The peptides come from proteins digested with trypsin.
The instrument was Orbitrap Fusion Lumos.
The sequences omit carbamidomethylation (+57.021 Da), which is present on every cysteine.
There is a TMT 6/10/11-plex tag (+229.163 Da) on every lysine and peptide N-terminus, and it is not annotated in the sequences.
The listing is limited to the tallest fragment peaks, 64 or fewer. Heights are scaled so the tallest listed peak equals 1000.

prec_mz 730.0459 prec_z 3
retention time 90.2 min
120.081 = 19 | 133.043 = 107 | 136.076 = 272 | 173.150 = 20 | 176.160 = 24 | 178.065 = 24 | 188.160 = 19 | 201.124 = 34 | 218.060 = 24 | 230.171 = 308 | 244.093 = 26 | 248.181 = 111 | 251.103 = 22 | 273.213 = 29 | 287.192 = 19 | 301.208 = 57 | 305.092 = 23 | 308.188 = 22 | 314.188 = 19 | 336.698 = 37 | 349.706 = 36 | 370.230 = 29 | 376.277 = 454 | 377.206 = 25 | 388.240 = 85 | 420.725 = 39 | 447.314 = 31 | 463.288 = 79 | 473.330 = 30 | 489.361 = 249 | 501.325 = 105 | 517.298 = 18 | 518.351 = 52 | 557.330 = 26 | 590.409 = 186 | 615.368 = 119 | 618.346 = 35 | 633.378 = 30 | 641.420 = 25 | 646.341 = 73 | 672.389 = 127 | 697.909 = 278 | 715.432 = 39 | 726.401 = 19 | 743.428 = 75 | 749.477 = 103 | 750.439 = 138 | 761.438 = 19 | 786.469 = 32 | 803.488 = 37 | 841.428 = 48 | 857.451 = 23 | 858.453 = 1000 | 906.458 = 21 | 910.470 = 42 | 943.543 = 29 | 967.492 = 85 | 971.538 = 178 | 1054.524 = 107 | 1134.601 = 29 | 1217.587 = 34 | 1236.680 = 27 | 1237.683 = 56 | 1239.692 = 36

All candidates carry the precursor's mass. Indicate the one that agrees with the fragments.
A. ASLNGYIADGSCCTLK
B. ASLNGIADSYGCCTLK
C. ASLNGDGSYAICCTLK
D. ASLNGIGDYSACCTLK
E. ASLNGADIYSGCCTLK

ASLNGADIYSGCCTLK, choice E.

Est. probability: 0.99
Peaks accounted for: {"858.453": "b(7)", "376.277": "y(1)", "230.171": "cleaved tag", "136.076": "immonium Y", "489.361": "y(2)", "590.409": "y(3)", "971.538": "b(8)", "750.439": "y(4)", "672.389": "b(5)", "615.368": "b(4)", "133.043": "immonium C(cam)", "1054.524": "y(7)", "501.325": "b(3)", "388.240": "b(2)", "967.492": "y(6)", "743.428": "b(6)", "301.208": "b(1)", "841.428": "b(7)-NH3", "910.470": "y(5)", "715.432": "a(6)", "1217.587": "y(8)", "201.124": "internal-SL", "473.330": "a(3)", "273.213": "a(1)", "943.543": "a(8)", "370.230": "b(2)-H2O", "1134.601": "b(9)", "244.093": "internal-GAD", "218.060": "internal-GC", "305.092": "internal-SGC", "251.103": "internal-YS", "287.192": "y(3)-NH3^2", "726.401": "b(6)-NH3"}